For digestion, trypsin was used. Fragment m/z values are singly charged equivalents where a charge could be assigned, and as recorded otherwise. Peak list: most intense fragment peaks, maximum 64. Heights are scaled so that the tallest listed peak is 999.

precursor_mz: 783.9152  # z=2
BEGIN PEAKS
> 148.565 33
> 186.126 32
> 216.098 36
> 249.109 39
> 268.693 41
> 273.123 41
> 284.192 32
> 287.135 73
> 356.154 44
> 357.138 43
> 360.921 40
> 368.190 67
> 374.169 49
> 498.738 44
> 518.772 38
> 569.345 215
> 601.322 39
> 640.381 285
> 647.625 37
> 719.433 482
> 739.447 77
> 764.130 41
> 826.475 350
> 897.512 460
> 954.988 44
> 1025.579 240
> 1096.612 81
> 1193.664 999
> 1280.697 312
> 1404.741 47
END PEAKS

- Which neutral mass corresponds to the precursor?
  In daltons, 1565.816, from (m/z − 1.00728) × 2.

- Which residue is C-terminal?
  Arginine (R)

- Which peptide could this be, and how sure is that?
  TGQSPAQASVAPSPLR, probability 0.99

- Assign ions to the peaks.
  569.345 [y5], 640.381 [y6], 739.447 [y7], 826.475 [y8], 897.512 [y9], 1025.579 [y10], 1096.612 [y11], 1193.664 [y12], 1280.697 [y13], 287.135 [b3], 374.169 [b4], 356.154 [b4-H2O], 357.138 [b4-NH3], 216.098 [QS internal], 368.190 [PAQA internal]

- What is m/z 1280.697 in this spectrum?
  m/z 1280.697 is labelled y13, which refers to the last 13 residues (SPAQASVAPSPLR), charge 1+.

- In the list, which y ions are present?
  y5, y6, y7, y8, y9, y10, y11, y12 and y13.